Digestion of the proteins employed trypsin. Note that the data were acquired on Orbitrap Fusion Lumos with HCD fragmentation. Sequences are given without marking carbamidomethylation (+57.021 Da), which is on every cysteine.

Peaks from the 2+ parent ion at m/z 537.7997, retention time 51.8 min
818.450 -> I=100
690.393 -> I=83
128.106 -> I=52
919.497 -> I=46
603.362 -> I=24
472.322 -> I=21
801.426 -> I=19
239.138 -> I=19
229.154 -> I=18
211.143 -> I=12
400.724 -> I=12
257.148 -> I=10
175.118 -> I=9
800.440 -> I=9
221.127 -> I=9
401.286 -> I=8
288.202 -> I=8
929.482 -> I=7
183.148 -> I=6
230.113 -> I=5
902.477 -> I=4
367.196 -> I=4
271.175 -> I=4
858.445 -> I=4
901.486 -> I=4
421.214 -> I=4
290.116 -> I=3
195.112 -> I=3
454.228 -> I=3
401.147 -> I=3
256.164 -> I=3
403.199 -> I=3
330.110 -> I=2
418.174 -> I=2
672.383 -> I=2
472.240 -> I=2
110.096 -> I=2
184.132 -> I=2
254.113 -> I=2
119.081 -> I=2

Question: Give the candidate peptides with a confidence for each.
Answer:
1) (ac)-LTQSMAIIR (very likely, 85%)
2) something unlisted (long shot, 15%)

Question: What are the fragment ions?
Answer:
  128.11 a1+
  175.12 y1+
  229.15 a2+
  230.11 internal TQ
  239.14 b2-H2O+
  257.15 b2+
  271.18 y2-NH3+
  288.20 y2+
  290.12 internal SMA
  367.20 b3-H2O+
  400.72 y7-H2O++
  401.29 y3+
  403.20 internal SMAI
  418.17 internal QSMA
  454.23 b4-H2O+
  472.24 b4+
  472.32 y4+
  603.36 y5+
  672.38 y6-H2O+
  690.39 y6+
  800.44 y7-H2O+
  801.43 y7-NH3+
  818.45 y7+
  901.49 y8-H2O+
  902.48 y8-NH3+
  919.50 y8+